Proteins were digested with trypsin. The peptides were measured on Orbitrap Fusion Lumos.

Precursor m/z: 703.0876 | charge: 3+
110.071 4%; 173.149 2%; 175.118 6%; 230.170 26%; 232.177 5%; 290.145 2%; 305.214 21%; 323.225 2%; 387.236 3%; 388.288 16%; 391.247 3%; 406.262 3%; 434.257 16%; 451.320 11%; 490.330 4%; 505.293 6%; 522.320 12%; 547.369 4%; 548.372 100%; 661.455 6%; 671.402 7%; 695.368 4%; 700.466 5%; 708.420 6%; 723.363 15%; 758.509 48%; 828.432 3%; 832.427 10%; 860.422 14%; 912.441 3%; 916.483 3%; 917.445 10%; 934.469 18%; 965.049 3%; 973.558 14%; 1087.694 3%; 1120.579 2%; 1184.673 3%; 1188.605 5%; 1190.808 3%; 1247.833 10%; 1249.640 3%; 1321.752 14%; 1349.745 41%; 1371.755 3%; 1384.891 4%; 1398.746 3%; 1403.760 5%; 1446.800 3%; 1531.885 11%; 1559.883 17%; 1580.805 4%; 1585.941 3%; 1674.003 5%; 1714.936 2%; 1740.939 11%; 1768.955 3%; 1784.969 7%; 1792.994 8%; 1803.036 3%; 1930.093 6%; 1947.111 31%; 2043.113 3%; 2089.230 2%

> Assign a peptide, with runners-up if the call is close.
(tmtpro)-EAW(diox)HGK(tmtpro)PLPK(tmtpro)
How sure: 90%
Close rivals: none

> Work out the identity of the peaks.
imm. H	110.07
intact tag	305.21
a1	406.26
b1	434.26
y1	451.32
GK(tmtpro) internal	490.33
b2	505.29
y2	548.37
y3	661.46
a3	695.37
GK(tmtpro)PL internal	700.47
b3	723.36
y4	758.51
a4	832.43
b4	860.42
b5	917.45
y5	1190.81
y6	1247.83
a6	1321.75
b6	1349.75
y7	1384.89
b7	1446.80
a8	1531.89
b8	1559.88
y8-NH3	1585.94
y9	1674.00

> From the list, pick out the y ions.
y1, y2, y3, y4, y5, y6, y7 and y9.